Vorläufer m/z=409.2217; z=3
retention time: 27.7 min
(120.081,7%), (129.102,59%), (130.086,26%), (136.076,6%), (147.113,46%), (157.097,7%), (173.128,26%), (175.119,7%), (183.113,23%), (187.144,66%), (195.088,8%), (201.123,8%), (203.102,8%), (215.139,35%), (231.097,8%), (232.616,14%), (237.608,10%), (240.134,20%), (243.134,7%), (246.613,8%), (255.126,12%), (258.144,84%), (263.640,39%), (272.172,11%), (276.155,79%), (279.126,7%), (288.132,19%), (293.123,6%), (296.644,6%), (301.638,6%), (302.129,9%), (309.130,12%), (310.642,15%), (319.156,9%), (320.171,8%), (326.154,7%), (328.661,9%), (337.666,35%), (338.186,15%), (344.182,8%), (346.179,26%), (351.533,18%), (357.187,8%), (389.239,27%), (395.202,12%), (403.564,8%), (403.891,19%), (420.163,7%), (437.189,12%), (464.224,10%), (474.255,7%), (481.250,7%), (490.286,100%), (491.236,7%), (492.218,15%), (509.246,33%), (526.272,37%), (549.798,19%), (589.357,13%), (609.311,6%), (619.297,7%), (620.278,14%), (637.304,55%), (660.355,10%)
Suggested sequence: SLHGNQVTIEK
Probability: 99%
PTMs: none | Intensity explained: 68% | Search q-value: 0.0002 | Protein match: Ubiquitin-like domain-containing protein (AXG93_285s1340, A0A176VS16) | Position in protein: 325-335 | Observed mass: 1224.643 Da | Cleavage: one end was not made by the enzyme | Residues whose order the peaks leave open: S1-L2
Assigned peaks:
m/z 147.113: y1
m/z 276.155: y2
m/z 389.239: y3
m/z 490.286: y4
m/z 589.357: y5
m/z 201.123: b2
m/z 338.186: b3
m/z 395.202: b4
m/z 509.246: b5
m/z 255.126: b5(2+)
m/z 637.304: b6
m/z 319.156: b6(2+)
m/z 129.102: y1-H2O
m/z 130.086: y1-NH3
m/z 258.144: y2-H2O
m/z 183.113: b2-H2O
m/z 320.171: b3-H2O
m/z 491.236: b5-H2O
m/z 492.218: b5-NH3
m/z 246.613: b5-NH3(2+)
m/z 619.297: b6-H2O
m/z 620.278: b6-NH3
m/z 310.642: b6-NH3(2+)
m/z 173.128: a2
m/z 481.250: a5
m/z 609.311: a6
m/z 187.144: TI-CO internal
m/z 195.088: HG internal
m/z 215.139: TI internal
m/z 243.134: IE internal
m/z 309.130: HGN internal
m/z 344.182: TIE internal
m/z 437.189: HGNQ internal

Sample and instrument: Sample: Marchantia polymorpha. Digestion: trypsin. Tandem mass spectra were obtained on Orbitrap Exploris 480 by means of HCD fragmentation.